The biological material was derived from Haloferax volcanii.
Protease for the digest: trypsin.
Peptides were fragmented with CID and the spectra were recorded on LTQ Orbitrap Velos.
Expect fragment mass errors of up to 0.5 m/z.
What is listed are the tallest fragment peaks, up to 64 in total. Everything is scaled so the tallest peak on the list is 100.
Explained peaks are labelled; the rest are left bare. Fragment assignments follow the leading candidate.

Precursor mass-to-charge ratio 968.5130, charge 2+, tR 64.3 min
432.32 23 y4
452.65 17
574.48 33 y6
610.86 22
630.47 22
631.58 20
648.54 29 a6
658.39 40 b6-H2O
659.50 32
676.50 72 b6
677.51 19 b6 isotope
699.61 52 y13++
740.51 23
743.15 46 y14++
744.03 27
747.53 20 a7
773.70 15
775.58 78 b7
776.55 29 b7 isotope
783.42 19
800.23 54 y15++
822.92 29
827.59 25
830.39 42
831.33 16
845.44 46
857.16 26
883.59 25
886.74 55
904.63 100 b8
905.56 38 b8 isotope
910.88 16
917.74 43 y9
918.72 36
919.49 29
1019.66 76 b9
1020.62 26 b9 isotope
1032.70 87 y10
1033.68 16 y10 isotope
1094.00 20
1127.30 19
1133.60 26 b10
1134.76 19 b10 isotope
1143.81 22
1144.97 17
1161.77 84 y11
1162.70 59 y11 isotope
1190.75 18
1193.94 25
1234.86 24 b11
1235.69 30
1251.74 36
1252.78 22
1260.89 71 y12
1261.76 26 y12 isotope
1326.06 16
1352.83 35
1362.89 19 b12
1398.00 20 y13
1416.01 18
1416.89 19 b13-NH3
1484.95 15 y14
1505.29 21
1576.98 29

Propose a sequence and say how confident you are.
- [-17.0265]-QLINSHVEDNTKAAALTK (confidence 99%)

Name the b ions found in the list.
b6, b7, b8, b9, b10, b11 and b12.

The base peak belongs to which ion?
m/z 904.63 is assigned as b8, that is, the first 8 residues (QLINSHVE), charge 1+.

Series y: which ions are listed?
y4, y6, y9, y10, y11, y12, y13, y14 and y15.